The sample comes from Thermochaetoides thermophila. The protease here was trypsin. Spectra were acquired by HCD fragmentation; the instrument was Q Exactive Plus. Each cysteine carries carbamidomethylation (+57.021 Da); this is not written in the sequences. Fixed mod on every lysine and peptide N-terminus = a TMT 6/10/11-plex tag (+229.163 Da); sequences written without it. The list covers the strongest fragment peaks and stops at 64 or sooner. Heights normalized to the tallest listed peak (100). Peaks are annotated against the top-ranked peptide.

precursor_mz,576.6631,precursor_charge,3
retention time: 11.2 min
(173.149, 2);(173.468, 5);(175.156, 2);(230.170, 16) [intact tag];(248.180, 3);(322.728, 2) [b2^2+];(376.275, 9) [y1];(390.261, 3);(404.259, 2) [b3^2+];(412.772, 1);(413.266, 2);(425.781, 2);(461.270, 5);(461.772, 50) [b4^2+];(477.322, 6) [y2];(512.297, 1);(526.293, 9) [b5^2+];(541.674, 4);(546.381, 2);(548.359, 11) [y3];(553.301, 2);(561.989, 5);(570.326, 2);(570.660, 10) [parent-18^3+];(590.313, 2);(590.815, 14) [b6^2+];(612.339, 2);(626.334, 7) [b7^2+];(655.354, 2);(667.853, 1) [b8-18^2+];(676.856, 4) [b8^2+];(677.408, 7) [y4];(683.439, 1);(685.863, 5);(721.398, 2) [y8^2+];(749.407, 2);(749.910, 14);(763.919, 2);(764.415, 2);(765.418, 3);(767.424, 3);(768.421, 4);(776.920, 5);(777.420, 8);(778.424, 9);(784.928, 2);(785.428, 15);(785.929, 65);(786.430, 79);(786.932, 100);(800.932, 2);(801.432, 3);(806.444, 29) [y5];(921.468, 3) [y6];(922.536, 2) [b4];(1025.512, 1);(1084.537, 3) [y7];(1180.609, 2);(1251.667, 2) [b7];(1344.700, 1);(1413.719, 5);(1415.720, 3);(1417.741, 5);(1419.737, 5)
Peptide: GKYDEEATK
How sure: almost certain
Runners-up: -
Molecular formula: C68[13C]12H129N14[15N]3O24; Calculated mass: 1726.9710 Da; Precursor error: -2.0 ppm; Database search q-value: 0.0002; Protein: Uncharacterized protein (CTHT_0057340, G0SCI4); Position in protein: 355-363; Protein's organism: Chaetomium thermophilum